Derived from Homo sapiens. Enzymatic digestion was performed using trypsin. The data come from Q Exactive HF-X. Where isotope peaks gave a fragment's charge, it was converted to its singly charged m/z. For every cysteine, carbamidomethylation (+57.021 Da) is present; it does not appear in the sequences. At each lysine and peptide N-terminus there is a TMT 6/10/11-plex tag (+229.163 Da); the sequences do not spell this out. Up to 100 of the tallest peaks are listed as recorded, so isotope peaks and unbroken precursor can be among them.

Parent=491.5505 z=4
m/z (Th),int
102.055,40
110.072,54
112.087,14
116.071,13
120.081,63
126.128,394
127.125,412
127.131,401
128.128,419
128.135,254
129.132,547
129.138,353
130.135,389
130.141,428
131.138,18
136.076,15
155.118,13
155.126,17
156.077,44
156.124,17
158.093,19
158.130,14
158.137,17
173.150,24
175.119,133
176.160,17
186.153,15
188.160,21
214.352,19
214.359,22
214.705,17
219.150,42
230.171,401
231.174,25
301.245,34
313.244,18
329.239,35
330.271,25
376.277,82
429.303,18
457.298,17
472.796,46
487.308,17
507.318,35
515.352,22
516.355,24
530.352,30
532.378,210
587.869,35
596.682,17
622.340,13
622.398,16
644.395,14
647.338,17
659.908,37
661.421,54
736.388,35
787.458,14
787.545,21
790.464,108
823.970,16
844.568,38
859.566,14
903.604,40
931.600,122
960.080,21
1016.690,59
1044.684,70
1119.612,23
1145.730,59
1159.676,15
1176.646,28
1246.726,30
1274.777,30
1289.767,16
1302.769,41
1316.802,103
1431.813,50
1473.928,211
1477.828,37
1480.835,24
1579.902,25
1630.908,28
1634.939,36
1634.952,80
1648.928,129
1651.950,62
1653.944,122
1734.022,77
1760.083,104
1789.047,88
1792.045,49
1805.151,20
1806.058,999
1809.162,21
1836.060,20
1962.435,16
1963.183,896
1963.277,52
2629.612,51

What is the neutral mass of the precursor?
1962.173 Da [(m/z − 1.00728) × 4].

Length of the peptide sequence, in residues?
A total of 11 residues.

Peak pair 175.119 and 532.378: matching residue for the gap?
The spacing comes out at 357.259. That corresponds to lysine (K) with a TMT 6/10/11-plex tag, residue mass 357.258.

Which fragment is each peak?
y1 175.119
y2 532.378
y3 661.421
y4 790.464
y8 1176.646
y10 1634.952
b1 329.239
b3 787.545
b4 844.568
b5 931.600
b6 1044.684
b8 1302.769
b9 1431.813
y1-NH3 158.093
y2-NH3 515.352
y3-NH3 644.395
b5-H2O++ 457.298
a1 301.245
a5 903.604
a6 1016.690
a8 1274.777
p 1963.183
immonium E 102.055
immonium R-NH3 112.087
intact tag 230.171
reporter 126.128
reporter 127.125
reporter 127.131
reporter 128.128
reporter 128.135
reporter 129.132
reporter 129.138
reporter 130.135
reporter 130.141
reporter 131.138
intact tag iso1 231.174

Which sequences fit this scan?
VTKGSLEEEKR (99%)

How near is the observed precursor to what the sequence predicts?
Theoretical m/z = 491.5502, thus error = +0.5 ppm.

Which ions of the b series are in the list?
b1, b3, b4, b5, b6, b8 and b9.